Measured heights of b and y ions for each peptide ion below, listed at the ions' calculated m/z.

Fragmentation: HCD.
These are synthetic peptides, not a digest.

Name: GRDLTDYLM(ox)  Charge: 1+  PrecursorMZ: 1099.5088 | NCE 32
• {166.053, 300} y1
• {214.130, 500} b2
• {279.137, 100} y2
• {329.157, 1000} b3
• {442.241, 200} b4
• {543.289, 400} b5
• {658.315, 10000} b6
• {821.379, 900} b7
• {934.463, 1899} b8

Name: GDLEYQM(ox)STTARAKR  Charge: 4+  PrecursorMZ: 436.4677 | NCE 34
• {173.056, 1801} b2
• {175.119, 5601} y1
• {286.140, 1300} b3
• {301.198, 400} y5 2+
• {303.214, 200} y2
• {346.522, 100} y9 3+
• {351.722, 2200} y6 2+
• {374.251, 500} y3
• {389.208, 300} y10 3+
• {402.246, 3000} y7 2+
• {415.182, 600} b4
• {443.563, 500} y11 3+
• {445.762, 10000} y8 2+
• {519.280, 5400} y9 2+
• {578.246, 300} b5
• {583.309, 2100} y10 2+
• {601.389, 200} y5
• {664.841, 1899} y11 2+
• {706.304, 200} b6
• {729.362, 800} y12 2+

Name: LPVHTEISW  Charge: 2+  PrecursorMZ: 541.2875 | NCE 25
• {205.097, 8799} y1
• {211.144, 200} b2
• {292.129, 10000} y2
• {339.184, 300} b6 2+
• {395.727, 300} b7 2+
• {405.213, 300} y3
• {439.243, 1000} b8 2+
• {447.271, 600} b4
• {484.745, 900} y8 2+
• {548.319, 400} b5
• {677.362, 3501} b6
• {790.446, 7402} b7
• {871.431, 300} y7
• {877.478, 7202} b8
• {968.484, 900} y8